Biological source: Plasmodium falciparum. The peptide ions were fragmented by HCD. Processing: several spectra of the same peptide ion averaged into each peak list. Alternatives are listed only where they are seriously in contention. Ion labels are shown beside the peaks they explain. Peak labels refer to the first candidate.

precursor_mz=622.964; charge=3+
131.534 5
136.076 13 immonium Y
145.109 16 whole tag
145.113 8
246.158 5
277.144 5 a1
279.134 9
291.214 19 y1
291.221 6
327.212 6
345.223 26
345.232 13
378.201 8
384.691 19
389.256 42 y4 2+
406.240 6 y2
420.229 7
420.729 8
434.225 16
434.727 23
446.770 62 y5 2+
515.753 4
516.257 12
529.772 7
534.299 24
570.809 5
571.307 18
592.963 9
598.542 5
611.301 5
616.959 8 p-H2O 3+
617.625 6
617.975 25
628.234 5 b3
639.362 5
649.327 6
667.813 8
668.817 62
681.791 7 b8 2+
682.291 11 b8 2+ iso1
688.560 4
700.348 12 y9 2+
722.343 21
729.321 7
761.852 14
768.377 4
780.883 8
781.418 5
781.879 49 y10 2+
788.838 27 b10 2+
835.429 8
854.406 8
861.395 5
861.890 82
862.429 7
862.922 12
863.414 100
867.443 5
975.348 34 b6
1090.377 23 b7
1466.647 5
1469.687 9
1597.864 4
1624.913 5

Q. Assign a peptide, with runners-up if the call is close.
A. (itraq4)-C(cam)YC(cam)MTDDK(itraq4)VDK(itraq4) [very high]

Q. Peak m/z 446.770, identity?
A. At m/z 446.770 the ion is y5 2+, which denotes the last 5 residues (DKVDK), charge 2+.